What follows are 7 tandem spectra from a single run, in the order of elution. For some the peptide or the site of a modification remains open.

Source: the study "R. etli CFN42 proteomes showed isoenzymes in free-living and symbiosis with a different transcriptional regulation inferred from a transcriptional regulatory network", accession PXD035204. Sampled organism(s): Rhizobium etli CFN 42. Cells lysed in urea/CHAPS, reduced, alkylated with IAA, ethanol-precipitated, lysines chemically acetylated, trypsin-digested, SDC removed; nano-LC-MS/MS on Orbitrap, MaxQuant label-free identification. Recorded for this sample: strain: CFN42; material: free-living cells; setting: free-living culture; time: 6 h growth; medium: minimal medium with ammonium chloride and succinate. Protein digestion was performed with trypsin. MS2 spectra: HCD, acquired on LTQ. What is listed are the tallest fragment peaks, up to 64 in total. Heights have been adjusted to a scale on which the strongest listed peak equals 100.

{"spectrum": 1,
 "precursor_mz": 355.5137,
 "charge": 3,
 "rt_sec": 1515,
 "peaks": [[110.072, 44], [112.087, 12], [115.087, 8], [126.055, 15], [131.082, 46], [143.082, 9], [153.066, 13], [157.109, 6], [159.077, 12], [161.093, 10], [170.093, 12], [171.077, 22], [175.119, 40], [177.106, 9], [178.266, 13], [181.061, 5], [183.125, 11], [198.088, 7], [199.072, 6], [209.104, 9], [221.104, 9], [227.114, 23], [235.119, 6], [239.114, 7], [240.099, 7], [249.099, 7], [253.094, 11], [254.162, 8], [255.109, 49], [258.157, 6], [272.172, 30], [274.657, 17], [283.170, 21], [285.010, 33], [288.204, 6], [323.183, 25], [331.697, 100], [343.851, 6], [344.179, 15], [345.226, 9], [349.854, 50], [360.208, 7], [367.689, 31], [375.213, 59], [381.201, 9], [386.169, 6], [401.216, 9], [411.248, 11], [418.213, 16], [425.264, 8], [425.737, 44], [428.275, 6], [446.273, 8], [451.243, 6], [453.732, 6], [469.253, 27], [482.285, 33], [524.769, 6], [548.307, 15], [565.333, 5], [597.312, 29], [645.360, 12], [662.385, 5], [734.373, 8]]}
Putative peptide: SAATHDHAVR
Conf.: confident
Ions assigned:
y1: 175.12
y3: 345.23
y4: 482.29
y5: 597.31
y6: 734.37
y6++: 367.69
y7++: 418.21
y8++: 453.73
b2: 159.08
y1-H2O: 157.11
a2: 131.08
H immonium: 110.07
R-NH3 immonium: 112.09

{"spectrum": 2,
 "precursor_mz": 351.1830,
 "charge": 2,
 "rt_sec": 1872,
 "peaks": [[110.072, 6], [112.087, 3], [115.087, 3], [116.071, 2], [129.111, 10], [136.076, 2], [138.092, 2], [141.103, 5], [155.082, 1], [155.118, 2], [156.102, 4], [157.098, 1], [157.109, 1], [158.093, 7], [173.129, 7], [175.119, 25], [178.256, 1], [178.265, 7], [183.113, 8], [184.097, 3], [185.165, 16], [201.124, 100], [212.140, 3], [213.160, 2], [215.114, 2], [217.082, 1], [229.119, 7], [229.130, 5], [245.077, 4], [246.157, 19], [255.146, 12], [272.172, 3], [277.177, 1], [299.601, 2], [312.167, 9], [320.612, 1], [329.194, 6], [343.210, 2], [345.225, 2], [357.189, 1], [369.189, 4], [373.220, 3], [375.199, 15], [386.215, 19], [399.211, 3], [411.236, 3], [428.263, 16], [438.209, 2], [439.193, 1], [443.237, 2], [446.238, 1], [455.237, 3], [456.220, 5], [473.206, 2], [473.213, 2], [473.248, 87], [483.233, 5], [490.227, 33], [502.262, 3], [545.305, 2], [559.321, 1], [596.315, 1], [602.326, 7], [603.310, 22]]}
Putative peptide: DLSGGPR
Conf.: probable
Ions assigned:
y1: 175.12
y2: 272.17
y3: 329.19
y4: 386.22
y5: 473.25
b2: 229.12
y1-H2O: 157.11
y1-NH3: 158.09
y2-NH3: 255.15
y3-NH3: 312.17
y4-NH3: 369.19
y5-H2O: 455.24
y5-NH3: 456.22
a2: 201.12
internal GP: 155.08
R-NH3 immonium: 112.09

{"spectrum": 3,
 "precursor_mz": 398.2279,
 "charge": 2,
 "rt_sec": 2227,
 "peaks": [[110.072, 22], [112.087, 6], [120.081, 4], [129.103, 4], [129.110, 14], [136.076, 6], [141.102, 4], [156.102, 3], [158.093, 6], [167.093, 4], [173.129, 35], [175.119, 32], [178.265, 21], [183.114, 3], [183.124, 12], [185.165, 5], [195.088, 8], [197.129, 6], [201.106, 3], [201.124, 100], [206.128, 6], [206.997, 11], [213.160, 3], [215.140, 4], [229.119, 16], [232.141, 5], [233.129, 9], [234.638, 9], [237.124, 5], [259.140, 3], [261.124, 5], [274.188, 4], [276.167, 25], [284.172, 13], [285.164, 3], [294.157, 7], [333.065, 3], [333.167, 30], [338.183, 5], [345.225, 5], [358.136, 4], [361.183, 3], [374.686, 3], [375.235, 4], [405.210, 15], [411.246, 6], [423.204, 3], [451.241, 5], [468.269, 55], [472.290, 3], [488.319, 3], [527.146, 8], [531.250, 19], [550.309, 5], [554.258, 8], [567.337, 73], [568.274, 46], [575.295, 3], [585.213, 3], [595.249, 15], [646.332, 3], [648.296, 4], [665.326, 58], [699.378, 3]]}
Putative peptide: DIVGHVR
Conf.: probable
Ions assigned:
y1: 175.12
y2: 274.19
y3: 411.25
y4: 468.27
y4++: 234.64
y5: 567.34
y5++: 284.17
b2: 229.12
y1-NH3: 158.09
y4-NH3: 451.24
y5-NH3: 550.31
a2: 201.12
internal GH-CO: 167.09
internal IV-CO: 185.17
internal GH: 195.09
internal IV: 213.16
internal VGH: 294.16
H immonium: 110.07
R-NH3 immonium: 112.09

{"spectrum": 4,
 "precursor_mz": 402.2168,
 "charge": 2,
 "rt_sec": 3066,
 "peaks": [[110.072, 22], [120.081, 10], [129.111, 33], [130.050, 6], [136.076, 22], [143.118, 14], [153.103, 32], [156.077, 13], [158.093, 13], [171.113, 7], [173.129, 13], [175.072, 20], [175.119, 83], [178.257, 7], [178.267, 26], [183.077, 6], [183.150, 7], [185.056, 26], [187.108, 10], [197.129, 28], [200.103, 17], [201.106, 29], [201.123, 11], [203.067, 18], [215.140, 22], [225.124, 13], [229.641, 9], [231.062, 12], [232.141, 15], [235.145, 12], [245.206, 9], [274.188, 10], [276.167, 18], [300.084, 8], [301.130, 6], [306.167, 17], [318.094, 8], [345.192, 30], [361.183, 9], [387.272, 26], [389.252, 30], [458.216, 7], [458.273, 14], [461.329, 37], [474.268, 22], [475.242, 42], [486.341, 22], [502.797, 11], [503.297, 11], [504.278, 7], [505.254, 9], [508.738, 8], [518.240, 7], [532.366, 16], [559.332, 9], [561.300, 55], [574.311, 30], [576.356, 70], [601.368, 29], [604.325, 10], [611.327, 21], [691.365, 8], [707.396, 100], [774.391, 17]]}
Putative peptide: DSDVLVR
Conf.: likely
Ions assigned:
y1: 175.12
y2: 274.19
y3: 387.27
y4: 486.34
y5: 601.37
b2: 203.07
b3: 318.09
y1-NH3: 158.09
b2-H2O: 185.06
b3-H2O: 300.08
a2: 175.07

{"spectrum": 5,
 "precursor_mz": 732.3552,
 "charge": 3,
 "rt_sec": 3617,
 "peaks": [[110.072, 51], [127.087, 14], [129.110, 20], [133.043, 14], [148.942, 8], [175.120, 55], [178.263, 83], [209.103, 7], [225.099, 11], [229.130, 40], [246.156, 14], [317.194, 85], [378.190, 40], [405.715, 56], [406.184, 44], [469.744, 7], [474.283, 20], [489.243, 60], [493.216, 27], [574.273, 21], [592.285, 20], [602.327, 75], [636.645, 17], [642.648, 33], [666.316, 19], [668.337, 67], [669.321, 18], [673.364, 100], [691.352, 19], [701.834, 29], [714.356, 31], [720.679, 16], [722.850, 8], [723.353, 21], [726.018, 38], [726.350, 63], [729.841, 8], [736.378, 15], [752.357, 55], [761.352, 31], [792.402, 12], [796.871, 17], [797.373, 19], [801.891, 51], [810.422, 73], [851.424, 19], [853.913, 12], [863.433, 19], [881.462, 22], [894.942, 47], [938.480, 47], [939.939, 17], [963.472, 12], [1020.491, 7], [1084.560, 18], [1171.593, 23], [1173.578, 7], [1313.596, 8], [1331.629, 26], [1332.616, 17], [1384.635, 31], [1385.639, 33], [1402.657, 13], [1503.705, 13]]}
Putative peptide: no reliable match

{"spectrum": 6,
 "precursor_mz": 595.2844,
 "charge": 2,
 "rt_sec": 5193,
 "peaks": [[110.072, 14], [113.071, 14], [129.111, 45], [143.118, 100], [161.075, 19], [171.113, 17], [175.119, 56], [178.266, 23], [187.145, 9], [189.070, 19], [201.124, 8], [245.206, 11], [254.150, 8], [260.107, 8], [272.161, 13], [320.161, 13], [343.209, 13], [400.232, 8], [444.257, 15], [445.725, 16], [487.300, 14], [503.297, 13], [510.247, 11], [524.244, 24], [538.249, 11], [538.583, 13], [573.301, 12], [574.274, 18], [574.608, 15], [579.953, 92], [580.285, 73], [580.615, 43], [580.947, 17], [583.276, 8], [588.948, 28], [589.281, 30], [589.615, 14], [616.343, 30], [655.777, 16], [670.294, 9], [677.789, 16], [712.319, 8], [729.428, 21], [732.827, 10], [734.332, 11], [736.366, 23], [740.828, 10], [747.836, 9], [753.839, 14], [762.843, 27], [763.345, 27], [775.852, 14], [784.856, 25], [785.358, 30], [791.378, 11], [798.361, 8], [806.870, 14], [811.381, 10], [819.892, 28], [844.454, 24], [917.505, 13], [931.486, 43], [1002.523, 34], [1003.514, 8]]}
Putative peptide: unknown
A peptide near this m/z would explain some peaks: GMASDIEIQAR, charge 2, m/z 595.80; its peaks: y1 175.12, b2 189.07, b3 260.11, y4 487.30, y5 616.34, y6 729.43, y7 844.45, y8 931.49, y9 1002.52

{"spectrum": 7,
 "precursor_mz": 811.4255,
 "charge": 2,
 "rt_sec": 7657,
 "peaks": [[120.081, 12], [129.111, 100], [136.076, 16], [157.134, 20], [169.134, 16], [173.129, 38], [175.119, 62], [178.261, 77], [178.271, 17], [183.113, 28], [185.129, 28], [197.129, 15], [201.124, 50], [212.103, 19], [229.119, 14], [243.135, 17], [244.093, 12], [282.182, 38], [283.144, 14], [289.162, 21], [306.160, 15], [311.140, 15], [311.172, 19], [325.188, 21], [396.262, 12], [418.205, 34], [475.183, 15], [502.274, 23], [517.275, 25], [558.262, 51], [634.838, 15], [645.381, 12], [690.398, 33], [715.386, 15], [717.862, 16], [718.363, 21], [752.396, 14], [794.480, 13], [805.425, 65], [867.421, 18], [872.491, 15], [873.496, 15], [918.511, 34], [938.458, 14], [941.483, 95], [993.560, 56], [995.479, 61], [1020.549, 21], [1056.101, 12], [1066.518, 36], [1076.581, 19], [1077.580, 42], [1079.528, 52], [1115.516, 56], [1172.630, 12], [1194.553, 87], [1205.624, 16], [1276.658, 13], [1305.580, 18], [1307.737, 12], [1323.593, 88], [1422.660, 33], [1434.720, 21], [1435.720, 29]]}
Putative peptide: no peptide assigned